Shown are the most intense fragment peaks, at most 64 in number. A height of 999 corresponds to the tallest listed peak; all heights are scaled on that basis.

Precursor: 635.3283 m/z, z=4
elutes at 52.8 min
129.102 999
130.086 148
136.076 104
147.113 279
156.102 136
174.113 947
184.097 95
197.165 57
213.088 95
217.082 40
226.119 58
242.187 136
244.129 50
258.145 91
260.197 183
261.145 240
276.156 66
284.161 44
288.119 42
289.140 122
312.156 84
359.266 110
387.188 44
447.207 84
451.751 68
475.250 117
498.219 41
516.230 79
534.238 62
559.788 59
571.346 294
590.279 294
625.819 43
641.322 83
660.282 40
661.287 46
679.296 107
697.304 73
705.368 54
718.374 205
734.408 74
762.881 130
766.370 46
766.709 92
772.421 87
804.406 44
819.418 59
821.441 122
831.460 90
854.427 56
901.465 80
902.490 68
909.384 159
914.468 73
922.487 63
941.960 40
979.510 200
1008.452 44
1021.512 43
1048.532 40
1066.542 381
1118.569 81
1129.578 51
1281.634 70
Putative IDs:
1) KLKGTEDELDKYSEALKDAQEK (99%)
Molecular formula: C109H180N28O41
Calculated monoisotopic mass: 2537.2861 Da
Error: -0.8 ppm
Intensity explained: 46%
Observed mass: 2537.284 Da
Residues whose order the peaks leave open: K1-L2, K3-D7, S13-E14, A19-Q20
Assignments:
129.102 y1-H2O
130.086 y1-NH3
136.076 immonium Y
147.113 y1
242.187 b2
258.145 b7+++
276.156 y2
288.119 int. GTE
387.188 y3-NH3
451.751 y8++
475.250 y4
559.788 y10++
590.279 y5
641.322 y11++
705.368 y12++
718.374 y6
762.881 y13++
766.370 y20+++
766.709 y20+++ M+1
772.421 b7
819.418 y14++
831.460 y7
854.427 b15++
901.465 b8
902.490 y8
1118.569 y10
1129.578 b10
1281.634 y11

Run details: The specimen is from Homo sapiens. Sample details: clinical group: histologically normal; time: fetal; material: heart; extract: basic reversed-phase peptide fractionation; method: basic reversed-phase fractionation, LTQ Orbitrap Elite; fraction: 12. The digest was prepared with trypsin. MS2 fragmentation method: HCD.